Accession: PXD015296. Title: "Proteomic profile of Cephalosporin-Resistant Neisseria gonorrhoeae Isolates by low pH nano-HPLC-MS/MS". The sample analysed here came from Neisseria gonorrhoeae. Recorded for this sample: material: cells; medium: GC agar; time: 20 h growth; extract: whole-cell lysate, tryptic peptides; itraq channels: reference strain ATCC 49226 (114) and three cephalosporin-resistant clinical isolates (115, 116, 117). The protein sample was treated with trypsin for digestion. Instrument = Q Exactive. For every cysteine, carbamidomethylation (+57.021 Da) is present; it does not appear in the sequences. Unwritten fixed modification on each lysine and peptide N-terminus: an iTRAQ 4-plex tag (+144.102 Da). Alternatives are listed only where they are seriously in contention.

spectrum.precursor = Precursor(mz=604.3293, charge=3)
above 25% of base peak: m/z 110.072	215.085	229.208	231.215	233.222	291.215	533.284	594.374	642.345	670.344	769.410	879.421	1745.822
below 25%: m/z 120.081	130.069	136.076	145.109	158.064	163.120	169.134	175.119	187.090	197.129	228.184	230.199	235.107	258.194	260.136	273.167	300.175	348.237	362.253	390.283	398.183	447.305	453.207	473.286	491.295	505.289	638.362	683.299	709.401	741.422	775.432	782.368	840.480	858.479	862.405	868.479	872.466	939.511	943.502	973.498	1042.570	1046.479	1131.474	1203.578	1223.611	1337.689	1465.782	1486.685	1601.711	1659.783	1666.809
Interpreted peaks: y1 +K (291.215); y2 +V (390.283); y3 +G (447.305); y4 +F (594.374); y5 +D (709.401); y6 +Y (872.466); y7 +A (943.502); y8 +V (1042.570); b1 +Q (273.167); b3 +PY (533.284); b4 +H (670.344); b5 +V (769.410); b6 +V (868.479); b7 +A (939.511); a3 (505.289); a4 (642.345); a5 (741.422); a6 (840.480); int AY (235.107); int PYH (398.183); Imm-H (110.072); Imm-F (120.081); Imm-Y (136.076); cleaved tag (145.109)
Best match: QPYHVVAYDFGVK - 99%
Modifications: only the fixed ones; Chemical formula: C81[13C]6H127N19[15N]2O21; Calculated monoisotopic mass: 1809.9657 Da; Mass error: +0.2 ppm; Explained intensity: 52%; Residues whose order the peaks leave open: P2-Y3